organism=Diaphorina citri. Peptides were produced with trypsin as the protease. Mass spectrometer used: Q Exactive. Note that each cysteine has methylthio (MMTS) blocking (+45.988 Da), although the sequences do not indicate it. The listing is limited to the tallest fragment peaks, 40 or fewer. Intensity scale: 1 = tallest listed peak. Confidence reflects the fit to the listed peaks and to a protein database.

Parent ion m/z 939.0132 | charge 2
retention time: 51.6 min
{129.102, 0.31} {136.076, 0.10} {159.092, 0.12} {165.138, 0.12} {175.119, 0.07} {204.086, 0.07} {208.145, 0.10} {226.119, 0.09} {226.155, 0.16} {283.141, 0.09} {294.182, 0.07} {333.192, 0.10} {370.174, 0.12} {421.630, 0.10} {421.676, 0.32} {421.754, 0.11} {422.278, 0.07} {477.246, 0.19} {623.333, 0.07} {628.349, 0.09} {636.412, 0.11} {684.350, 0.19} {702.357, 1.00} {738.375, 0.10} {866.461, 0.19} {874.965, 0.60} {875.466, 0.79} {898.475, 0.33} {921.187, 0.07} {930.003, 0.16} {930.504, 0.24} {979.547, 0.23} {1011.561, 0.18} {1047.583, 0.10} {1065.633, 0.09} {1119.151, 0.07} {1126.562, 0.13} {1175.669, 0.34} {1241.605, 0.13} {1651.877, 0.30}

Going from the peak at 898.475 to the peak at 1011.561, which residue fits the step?
They sit 113.086 apart, and that matches leucine or isoleucine (L/I) (residue mass 113.084).

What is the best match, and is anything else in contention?
KPPVTIDDLPVPQGSWK
How sure: 0.99
Competing matches: none close

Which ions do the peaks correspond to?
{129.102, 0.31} [y1-H2O] {136.076, 0.10} [unknown] {159.092, 0.12} [imm(W)] {165.138, 0.12} [unknown] {175.119, 0.07} [unknown] {204.086, 0.07} [unknown] {208.145, 0.10} [b2-H2O] {226.119, 0.09} [int(PQ)] {226.155, 0.16} [b2] {283.141, 0.09} [int(PQG)] {294.182, 0.07} [int(PPV)] {333.192, 0.10} [y2] {370.174, 0.12} [int(PQGS)] {421.630, 0.10} [unknown] {421.676, 0.32} [unknown] {421.754, 0.11} [unknown] {422.278, 0.07} [b4] {477.246, 0.19} [y4] {623.333, 0.07} [unknown] {628.349, 0.09} [b12-NH3^2] {636.412, 0.11} [b6] {684.350, 0.19} [y6-H2O] {702.357, 1.00} [y6] {738.375, 0.10} [unknown] {866.461, 0.19} [b8] {874.965, 0.60} [y16^2] {875.466, 0.79} [y16^2+i] {898.475, 0.33} [y8] {921.187, 0.07} [unknown] {930.003, 0.16} [prec-H2O^2] {930.504, 0.24} [prec-NH3^2] {979.547, 0.23} [b9] {1011.561, 0.18} [y9] {1047.583, 0.10} [unknown] {1065.633, 0.09} [unknown] {1119.151, 0.07} [unknown] {1126.562, 0.13} [unknown] {1175.669, 0.34} [b11] {1241.605, 0.13} [y11] {1651.877, 0.30} [y15]